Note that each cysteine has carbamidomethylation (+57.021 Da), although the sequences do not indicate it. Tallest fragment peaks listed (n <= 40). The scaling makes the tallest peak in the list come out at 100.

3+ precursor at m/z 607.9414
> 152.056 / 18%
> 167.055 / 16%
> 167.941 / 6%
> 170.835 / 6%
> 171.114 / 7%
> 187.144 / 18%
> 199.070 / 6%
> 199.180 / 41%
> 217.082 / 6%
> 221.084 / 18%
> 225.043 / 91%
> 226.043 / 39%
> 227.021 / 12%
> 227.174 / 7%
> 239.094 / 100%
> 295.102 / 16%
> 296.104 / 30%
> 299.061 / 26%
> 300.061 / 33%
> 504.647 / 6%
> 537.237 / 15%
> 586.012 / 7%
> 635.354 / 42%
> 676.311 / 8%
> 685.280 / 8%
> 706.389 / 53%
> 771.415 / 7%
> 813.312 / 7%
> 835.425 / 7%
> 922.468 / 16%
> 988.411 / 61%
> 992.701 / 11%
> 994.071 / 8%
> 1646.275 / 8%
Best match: HANVDM[Oxidation]ESSEAFELAR
Conf.: 90%
Alternative assignments: none close
PTMs: oxidation on M6
Elemental formula: C75H116N22O29S
Error: +1.3 ppm
Explained intensity: 18%
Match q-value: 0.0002
Organism: Caenorhabditis elegans
Measured neutral mass: 1820.802 Da
Peak annotations: 706.389 y6 | 635.354 y5 | 922.468 y8 | 537.237 b5 | 813.312 b7 | 835.425 y7

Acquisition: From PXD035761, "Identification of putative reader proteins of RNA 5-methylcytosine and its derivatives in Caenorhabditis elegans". The sample was taken from Caenorhabditis elegans. Conditions of this sample: material: whole worm lysate, RNA bait pulldown; time: gravid adult; medium: NGM plates with E. coli HB101. Peptides were produced with trypsin as the protease. Spectra were acquired on Q Exactive. Note that fragments of known charge are reported as if singly charged.